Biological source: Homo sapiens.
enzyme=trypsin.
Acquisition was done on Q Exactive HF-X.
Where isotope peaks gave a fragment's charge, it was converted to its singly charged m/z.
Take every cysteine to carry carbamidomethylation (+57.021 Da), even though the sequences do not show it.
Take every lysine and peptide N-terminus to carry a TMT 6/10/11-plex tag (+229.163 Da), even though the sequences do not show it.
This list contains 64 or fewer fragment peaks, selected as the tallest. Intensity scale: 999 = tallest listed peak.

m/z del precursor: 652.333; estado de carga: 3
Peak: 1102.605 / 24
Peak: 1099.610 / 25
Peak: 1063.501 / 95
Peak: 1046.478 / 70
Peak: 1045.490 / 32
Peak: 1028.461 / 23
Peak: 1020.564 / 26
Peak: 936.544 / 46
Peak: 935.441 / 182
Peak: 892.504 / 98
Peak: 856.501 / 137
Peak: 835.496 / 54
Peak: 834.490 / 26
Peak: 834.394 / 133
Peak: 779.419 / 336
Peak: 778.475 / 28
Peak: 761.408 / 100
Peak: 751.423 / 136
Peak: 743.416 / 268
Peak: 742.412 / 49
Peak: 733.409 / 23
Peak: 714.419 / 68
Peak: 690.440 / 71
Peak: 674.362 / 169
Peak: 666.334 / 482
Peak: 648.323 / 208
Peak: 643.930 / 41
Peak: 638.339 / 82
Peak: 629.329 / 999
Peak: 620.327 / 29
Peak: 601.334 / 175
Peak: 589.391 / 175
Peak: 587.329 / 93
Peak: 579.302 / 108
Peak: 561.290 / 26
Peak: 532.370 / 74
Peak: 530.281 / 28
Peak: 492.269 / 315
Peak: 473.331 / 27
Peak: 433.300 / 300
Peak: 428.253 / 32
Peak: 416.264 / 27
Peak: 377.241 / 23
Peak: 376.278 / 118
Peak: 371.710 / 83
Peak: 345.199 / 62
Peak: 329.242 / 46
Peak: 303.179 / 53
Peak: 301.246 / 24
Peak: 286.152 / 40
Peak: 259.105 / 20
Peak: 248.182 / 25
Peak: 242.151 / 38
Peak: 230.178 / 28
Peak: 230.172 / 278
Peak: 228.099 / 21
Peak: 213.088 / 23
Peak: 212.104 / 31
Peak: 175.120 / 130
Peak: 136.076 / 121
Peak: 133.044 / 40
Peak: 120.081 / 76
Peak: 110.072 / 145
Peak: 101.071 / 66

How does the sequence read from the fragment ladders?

Precursor m/z 652.333, charge 3+, neutral mass 1953.977 Da.

The y ions, taken from the C-terminus, build up from water plus a proton (19.018):
y1 175.120: +156.102 = R
y2 303.179: +128.059 = Q
y3 416.264: +113.085 = L/I
y5 587.329: +171.065 = a gap that may be G + N (this step gives no order)
y6 674.362: +87.033 = S
y7 834.394: +160.032 = C(+57.02)
y8 935.441: +101.047 = T
y9 1063.501: +128.060 = Q
Interval from the last y ion to the full peptide (MH+): 891.48 = a gap that this step does not resolve

b fragments, read from the N-terminus, starting with one proton (1.007):
b1 345.199: +344.192 = D with the terminal +229.16
b2 492.269: +147.070 = F
b3 579.302: +87.033 = S
b4 666.334: +87.032 = S
b5 779.419: +113.085 = L/I
b6 892.504: +113.085 = L/I
b7 1020.564: +128.060 = Q

From these steps alone: DFSSLLQTCS[gap 171.065]LQR. Any L could be I.

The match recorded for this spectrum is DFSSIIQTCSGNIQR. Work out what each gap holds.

The gap of 171.065 is GN, calculated 171.064.
The whole peptide comes to 1953.978 Da, against 1953.977 measured.

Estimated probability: 0.99
Assigned peaks:
101.071: Imm-Q
120.081: Imm-F
133.044: Imm-C(cam)
175.120: y1
230.172: cleaved tag
242.151: int. IQ
259.105: int. SGN
286.152: y2-NH3
303.179: y2
345.199: b1
416.264: y3
492.269: b2
561.290: b3-H2O
579.302: b3
587.329: y5
638.339: a4
648.323: b4-H2O
666.334: b4
674.362: y6
751.423: a5
761.408: b5-H2O
779.419: b5
834.394: y7
892.504: b6
935.441: y8
1020.564: b7
1045.490: y9-H2O
1046.478: y9-NH3
1063.501: y9